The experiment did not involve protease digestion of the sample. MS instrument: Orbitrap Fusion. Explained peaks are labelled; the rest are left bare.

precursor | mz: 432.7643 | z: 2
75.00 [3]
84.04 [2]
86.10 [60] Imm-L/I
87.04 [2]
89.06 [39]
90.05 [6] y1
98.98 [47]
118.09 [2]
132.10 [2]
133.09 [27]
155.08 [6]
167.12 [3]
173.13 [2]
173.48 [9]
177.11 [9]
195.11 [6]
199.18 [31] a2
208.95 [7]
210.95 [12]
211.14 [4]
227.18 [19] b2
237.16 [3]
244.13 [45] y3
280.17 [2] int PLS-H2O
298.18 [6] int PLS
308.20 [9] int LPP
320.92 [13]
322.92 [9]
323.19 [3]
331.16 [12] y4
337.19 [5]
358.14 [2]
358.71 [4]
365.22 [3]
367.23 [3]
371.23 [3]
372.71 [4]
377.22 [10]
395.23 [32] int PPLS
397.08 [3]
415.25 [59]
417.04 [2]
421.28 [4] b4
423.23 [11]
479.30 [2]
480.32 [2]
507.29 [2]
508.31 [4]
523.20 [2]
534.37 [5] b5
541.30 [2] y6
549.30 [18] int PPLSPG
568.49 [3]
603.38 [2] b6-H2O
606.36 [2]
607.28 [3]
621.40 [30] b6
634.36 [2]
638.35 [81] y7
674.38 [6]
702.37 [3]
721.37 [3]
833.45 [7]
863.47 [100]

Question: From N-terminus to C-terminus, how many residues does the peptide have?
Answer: 9 residues.

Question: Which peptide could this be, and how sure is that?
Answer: LLPPLSPGA
ID confidence: 99%

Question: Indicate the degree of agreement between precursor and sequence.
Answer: Theory gives m/z 432.7631; the error is then +2.8 ppm.

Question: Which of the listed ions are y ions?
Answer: y1, y3, y4, y6 and y7.